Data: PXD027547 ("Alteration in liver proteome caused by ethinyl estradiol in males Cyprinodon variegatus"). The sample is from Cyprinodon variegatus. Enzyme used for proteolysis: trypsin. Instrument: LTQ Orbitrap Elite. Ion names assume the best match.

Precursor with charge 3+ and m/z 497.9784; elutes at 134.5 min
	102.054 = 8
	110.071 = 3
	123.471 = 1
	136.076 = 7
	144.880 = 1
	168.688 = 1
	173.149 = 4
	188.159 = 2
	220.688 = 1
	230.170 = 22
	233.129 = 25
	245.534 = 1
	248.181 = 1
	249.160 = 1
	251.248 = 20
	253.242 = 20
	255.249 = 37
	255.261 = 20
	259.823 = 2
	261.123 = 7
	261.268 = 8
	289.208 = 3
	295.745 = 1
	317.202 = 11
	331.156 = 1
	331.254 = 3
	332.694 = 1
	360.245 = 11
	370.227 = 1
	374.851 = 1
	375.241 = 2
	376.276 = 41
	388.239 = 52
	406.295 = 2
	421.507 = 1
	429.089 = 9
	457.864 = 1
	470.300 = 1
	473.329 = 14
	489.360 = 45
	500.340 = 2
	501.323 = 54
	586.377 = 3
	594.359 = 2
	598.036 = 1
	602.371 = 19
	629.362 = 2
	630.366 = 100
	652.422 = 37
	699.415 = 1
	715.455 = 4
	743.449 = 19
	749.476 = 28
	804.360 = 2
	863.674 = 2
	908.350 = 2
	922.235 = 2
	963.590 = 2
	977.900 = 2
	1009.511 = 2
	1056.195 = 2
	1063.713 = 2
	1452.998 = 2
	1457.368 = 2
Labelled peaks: 376.276 is y1 +K(tmt) | 489.360 is y2 +L | 652.422 is y3 +Y | 749.476 is y4 +P | 375.241 is y4²⁺ | 317.202 is b1 +(tmt)-S | 388.239 is b2 +A | 501.323 is b3 +I | 630.366 is b4 +E | 743.449 is b5 +L | 370.227 is b2-H2O | 289.208 is a1 | 360.245 is a2 | 473.329 is a3 | 602.371 is a4 | 715.455 is a5 | 233.129 is int(PY-CO) | 261.123 is int(PY) | 102.054 is imm. E | 136.076 is imm. Y | 230.170 is tag ion
Putative peptide: (tmt)-SAIELPYLK(tmt) 0.99
Chemical formula: C65[13C]8H120N12[15N]2O18
Theoretical neutral mass: 1490.9114 Da
Mass error: +1.3 ppm
Intensity explained: 74%
Backbone bonds with an ion: 8 of 8
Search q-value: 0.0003